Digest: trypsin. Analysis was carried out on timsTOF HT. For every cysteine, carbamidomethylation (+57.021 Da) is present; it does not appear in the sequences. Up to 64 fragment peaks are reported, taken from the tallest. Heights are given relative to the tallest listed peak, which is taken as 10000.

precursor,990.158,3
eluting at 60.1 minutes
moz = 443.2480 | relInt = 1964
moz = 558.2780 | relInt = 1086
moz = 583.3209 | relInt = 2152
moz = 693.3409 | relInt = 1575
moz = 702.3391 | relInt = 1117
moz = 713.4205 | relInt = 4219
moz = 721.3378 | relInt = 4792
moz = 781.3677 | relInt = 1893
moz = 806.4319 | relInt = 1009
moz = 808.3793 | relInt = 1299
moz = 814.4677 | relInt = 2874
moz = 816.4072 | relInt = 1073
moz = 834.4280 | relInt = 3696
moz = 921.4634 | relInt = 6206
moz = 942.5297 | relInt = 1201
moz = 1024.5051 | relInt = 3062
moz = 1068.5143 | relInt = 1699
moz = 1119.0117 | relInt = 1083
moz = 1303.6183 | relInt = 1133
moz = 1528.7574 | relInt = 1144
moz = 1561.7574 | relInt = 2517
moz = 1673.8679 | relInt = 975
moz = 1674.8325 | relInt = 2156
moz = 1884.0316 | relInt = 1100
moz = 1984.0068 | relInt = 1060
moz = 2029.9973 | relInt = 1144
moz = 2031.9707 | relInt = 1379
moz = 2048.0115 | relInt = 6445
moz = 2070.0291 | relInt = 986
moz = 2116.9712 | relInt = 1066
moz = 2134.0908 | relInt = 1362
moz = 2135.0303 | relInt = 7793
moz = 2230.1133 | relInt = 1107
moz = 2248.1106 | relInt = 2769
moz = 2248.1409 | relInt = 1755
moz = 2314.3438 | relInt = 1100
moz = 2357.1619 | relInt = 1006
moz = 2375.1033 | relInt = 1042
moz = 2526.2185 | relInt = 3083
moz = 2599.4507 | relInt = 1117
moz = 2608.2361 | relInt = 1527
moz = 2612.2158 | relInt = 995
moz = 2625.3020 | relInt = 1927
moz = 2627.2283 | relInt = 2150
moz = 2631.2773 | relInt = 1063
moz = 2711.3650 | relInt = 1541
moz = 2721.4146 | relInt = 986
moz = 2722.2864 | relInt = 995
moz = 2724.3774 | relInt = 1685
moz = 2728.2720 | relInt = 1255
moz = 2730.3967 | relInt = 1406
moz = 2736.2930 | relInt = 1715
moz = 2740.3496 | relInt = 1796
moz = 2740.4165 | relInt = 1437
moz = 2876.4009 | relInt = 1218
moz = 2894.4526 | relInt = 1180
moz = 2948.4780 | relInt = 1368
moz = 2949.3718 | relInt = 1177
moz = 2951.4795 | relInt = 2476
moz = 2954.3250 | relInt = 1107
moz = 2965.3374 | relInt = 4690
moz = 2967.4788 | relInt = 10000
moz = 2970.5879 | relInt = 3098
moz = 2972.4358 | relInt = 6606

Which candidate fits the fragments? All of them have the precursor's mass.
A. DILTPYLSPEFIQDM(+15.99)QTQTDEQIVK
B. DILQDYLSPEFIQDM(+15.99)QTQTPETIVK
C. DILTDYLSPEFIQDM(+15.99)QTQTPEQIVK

C
Ion types: b and y; matched: 4 for A, 2 for B and 18 for C.

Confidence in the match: 0.99
Fragment annotation:
713.4205	y6
814.4677	y7 +T
942.5297	y8 +Q
1561.7574	y13
781.3677	y13++
1674.8325	y14 +I
2048.0115	y17 +PEF
1024.5051	y17++
2135.0303	y18 +S
2248.1106	y19 +L
2526.2185	y21 +DY
2627.2283	y22 +T
2740.3496	y23 +L
443.2480	b4
558.2780	b5 +D
721.3378	b6 +Y
834.4280	b7 +L
921.4634	b8 +S
1984.0068	y17-CH4SO
2029.9973	y17-H2O
2230.1133	y19-H2O
2722.2864	y23-H2O
816.4072	b7-H2O
806.4319	a7